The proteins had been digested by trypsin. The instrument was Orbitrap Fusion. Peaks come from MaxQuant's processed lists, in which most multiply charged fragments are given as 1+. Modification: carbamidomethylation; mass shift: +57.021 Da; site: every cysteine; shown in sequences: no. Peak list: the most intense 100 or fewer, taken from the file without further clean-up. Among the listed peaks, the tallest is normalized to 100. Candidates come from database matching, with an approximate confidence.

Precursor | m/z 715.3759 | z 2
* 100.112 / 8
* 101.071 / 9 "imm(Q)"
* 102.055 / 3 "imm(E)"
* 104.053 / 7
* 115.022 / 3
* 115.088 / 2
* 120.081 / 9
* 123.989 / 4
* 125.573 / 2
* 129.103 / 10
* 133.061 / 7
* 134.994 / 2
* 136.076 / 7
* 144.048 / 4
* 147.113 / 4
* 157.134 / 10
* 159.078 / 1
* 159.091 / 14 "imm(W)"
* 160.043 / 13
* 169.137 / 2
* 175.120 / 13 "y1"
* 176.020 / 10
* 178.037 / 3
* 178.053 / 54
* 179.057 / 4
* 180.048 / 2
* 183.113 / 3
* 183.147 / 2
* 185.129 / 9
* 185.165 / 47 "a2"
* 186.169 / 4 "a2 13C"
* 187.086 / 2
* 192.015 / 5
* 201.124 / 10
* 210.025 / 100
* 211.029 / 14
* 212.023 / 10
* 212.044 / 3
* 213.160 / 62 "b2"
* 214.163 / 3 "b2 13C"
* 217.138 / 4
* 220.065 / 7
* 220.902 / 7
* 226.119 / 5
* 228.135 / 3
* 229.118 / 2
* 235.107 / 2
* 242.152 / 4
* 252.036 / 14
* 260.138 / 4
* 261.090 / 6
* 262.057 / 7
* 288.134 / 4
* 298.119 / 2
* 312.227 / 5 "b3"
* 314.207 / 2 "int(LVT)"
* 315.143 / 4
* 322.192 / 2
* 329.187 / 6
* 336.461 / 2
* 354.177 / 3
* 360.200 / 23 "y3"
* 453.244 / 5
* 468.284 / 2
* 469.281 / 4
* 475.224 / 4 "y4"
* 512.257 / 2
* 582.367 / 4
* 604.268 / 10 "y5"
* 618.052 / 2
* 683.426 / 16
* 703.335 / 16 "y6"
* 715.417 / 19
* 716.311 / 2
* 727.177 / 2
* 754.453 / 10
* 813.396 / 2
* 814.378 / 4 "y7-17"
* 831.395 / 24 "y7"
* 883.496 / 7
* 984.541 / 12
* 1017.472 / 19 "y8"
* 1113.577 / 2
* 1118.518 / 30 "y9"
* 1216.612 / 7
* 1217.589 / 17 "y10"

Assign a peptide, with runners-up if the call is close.
- VLVTWQVEDGQR, 0.99

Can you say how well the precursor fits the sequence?
The theoretical m/z is 715.3753, which gives an error of +0.8 ppm.